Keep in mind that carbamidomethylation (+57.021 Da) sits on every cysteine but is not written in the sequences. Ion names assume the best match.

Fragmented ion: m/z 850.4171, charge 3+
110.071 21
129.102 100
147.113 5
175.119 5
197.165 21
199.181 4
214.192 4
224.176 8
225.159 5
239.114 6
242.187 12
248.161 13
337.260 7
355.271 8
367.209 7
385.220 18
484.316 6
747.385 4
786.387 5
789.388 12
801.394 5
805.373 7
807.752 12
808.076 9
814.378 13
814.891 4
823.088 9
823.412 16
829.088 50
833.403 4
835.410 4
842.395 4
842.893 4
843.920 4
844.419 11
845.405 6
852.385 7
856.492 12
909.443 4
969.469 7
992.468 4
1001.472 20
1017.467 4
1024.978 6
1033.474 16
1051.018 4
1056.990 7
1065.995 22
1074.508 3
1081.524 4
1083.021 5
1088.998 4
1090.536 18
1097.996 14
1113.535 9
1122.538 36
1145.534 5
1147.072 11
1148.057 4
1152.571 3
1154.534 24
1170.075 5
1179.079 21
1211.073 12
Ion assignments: 147.11 [y1], 248.16 [y2], 385.22 [y3], 1033.47 [y18++], 1098.00 [y19++], 1154.53 [y20++], 1211.07 [y21++], 242.19 [b2], 355.27 [b3], 484.32 [b4], 909.44 [b16++], 1083.02 [b19++], 129.10 [y1-H2O], 367.21 [y3-H2O], 1001.47 [y18-CH4SO++], 1066.00 [y19-CH4SO++], 1122.54 [y20-CH4SO++], 1145.53 [y20-H2O++], 1179.08 [y21-CH4SO++], 224.18 [b2-H2O], 225.16 [b2-NH3], 337.26 [b3-H2O], 1017.47 [b18-H2O++], 1074.51 [b19-NH3++], 214.19 [a2], 829.09 [prec-CH4SO+++], 844.42 [prec-H2O+++], 110.07 [immonium H]
Top candidate: KLLEGEESRLESGM(ox)QNM(ox)SIHTK 0.90
Modified residues: oxidation on M14 and oxidation on M17
Error: +1.3 ppm
Share of listed intensity explained: 63%
Cleavages seen: 8 of 21
Source protein: Keratin, type II cytoskeletal 8 (KRT8, P05787)
Protein's organism: Homo sapiens
Neutral mass: 2548.229 Da

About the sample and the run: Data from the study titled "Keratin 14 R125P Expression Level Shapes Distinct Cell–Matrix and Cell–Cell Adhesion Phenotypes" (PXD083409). The material is from Homo sapiens. Digestion enzyme: trypsin. Instrument of acquisition: Q Exactive HF.